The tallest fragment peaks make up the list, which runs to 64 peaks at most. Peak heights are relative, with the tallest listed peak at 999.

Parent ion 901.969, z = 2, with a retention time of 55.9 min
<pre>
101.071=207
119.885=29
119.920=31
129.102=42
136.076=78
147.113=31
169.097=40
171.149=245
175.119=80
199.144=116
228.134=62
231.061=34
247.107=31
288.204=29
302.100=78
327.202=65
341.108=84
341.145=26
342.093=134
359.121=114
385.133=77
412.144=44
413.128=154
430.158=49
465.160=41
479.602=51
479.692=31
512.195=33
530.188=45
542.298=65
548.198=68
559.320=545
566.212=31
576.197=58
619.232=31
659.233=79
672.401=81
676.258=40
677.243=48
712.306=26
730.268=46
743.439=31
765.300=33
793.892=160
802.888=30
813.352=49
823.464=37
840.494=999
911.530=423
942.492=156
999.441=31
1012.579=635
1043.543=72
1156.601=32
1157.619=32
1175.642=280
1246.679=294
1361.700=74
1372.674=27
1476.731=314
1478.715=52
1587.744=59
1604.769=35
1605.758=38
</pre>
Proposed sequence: VVQN[Deamidated]DAYTAPALPSSIR
Match probability: 99%
Formula: C79H127N21O27 | Explained intensity: 73% | Protein's organism: Homo sapiens | Neutral mass: 1801.923 Da | Residues whose order the peaks leave open: P13-S15
What each peak is: 101.071 [imm. Q]; 136.076 [imm. Y]; 169.097 [int. AP]; 171.149 [a2]; 175.119 [y1]; 199.144 [b2]; 228.134 [int. VQ]; 231.061 [int. N[Deamidated]D]; 288.204 [y2]; 302.100 [int. N[Deamidated]DA]; 327.202 [b3]; 359.121 [int. QN[Deamidated]D]; 430.158 [int. QN[Deamidated]DA]; 465.160 [int. N[Deamidated]DAY]; 542.298 [y5-17]; 559.320 [y5]; 672.401 [y6]; 743.439 [y7]; 793.892 [y15-18^2+]; 823.464 [y8-17]; 840.494 [y8]; 911.530 [y9]; 1012.579 [y10]; 1175.642 [y11]; 1246.679 [y12]; 1361.700 [y13]; 1476.731 [y14]

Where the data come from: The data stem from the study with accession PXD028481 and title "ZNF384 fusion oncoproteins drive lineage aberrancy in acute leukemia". The sample was taken from Homo sapiens. Experimental condition: extract: RIME chromatin immunoprecipitation. Cleavage enzyme: trypsin. Which instrument and fragmentation? Q Exactive and HCD.